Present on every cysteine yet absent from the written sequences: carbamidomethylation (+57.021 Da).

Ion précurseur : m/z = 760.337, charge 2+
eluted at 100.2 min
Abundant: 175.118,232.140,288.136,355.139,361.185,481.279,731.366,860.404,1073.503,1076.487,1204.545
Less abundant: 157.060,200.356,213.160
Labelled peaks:
| m/z | ion |
|---|---|
| 175.118 | y1 +R |
| 232.140 | y2 +G |
| 361.185 | y3 +E |
| 731.366 | y6 +QEL |
| 860.404 | y7 +E |
| 1076.487 | y9 +SE |
| 1204.545 | y11 +GA |
| 355.139 | b3-H2O |
| 288.136 | a2 |
Possible sequences: {"EWGASEEQELEGR": "99%"}
Intensity explained: 74%
From protein: 4-hydroxy-3-methylbut-2-enyl diphosphate reductase (ispH, Q9HVM7)
Protein positions: 285-297
Neutral mass: 1518.659 Da

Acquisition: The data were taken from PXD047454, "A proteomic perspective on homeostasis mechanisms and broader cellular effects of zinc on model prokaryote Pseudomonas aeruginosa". The sample was obtained from Pseudomonas aeruginosa PAO1. Protease used: trypsin. MS used: Q Exactive.